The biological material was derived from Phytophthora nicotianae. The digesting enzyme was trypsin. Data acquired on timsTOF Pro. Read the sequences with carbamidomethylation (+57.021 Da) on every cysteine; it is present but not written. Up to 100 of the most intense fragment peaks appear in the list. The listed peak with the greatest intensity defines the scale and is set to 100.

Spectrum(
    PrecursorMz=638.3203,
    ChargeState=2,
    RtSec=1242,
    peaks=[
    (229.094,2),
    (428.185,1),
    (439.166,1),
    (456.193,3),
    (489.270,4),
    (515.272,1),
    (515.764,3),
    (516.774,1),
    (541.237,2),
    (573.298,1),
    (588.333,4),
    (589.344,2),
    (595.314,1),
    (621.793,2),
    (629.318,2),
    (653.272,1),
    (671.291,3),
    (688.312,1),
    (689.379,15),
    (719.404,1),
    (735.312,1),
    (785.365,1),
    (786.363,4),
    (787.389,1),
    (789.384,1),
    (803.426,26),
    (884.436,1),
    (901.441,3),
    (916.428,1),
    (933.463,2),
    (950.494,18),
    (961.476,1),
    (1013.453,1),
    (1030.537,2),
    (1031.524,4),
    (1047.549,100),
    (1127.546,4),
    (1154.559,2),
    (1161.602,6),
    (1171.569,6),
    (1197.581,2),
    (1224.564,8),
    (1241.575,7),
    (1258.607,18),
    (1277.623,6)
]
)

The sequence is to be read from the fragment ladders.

A precursor at m/z 638.3203 with charge 2+ means a neutral mass of 1274.626 Da.

Take water plus a proton (19.018) as the start and read the y series from the C-terminus:
y 489.270: +470.252 = a gap, not read here
y 588.333: +99.063 = V
y 689.379: +101.046 = T
y 803.426: +114.047 = N
y 950.494: +147.068 = F
y 1047.549: +97.055 = P
y 1161.602: +114.053 = N
Whole peptide (MH+) minus the last y ion: 114.03 = N

b ladder as read from the N-terminus, with a proton (1.007) as the base:
b2 229.094: +228.087 = tentatively M + P, or N + N, order unknown
b 688.312: +459.218 = a gap, not read here
b 787.389: +99.077 = V
b 916.428: +129.039 = E
Difference between MH+ less water and the last b ion: 341.19 = a gap, not read here

Reading, N- to C-terminus: NNPFNTVE(341.19 Da) (unresolved stretches are given as masses).

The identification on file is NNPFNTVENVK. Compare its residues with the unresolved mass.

341.19 = NVK (calculated 341.206)
The peptide's calculated mass is 1274.626 Da.

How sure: confident
Fragment annotation: {"1047.55": "y_9", "803.43": "y_7", "950.49": "y_8", "689.38": "y_6", "1161.60": "y_10", "489.27": "y_4", "588.33": "y_5", "515.76": "y_9-NH3++", "671.29": "b_6-NH3", "456.19": "b_4-NH3", "1030.54": "y_9-NH3", "933.46": "y_8-NH3", "629.32": "prec-H2O++", "229.09": "b_2", "916.43": "b_8", "688.31": "b_6", "787.39": "b_7", "515.27": "y_9-H2O++"}